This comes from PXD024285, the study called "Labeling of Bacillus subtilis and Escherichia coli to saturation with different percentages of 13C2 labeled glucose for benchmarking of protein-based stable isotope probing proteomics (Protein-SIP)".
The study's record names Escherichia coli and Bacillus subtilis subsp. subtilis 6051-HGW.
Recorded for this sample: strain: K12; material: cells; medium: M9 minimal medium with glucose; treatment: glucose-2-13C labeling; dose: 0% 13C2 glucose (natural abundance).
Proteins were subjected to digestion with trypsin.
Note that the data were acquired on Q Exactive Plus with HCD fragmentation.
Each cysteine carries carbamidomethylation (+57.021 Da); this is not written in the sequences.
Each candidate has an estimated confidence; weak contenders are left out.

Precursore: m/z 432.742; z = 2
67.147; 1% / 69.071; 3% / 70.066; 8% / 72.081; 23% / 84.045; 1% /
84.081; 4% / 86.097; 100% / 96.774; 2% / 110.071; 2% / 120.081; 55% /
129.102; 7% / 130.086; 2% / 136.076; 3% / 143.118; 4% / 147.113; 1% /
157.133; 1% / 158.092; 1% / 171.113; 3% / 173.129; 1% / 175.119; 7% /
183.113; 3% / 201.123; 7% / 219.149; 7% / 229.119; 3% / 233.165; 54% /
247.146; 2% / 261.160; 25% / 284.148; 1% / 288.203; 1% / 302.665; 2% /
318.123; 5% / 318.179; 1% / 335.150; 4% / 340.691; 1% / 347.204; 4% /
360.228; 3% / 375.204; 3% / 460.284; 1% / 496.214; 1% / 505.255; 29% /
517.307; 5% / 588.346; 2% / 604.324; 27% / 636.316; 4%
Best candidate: LFVAVCR
How sure: more likely than not, 65%
Measured neutral mass: 863.469 Da
Peak annotations: 86.097 L/I immonium; 120.081 F immonium; 233.165 a2; 505.255 y4; 604.324 y5; 261.160 b2; 72.081 V immonium; 175.119 y1; 219.149 internal FV-CO; 318.123 y2-NH3; 143.118 internal VA-CO; 335.150 y2; 171.113 internal VA; 360.228 b3; 247.146 internal FV; 302.665 y5^2+; 318.179 internal FVA; 158.092 y1-NH3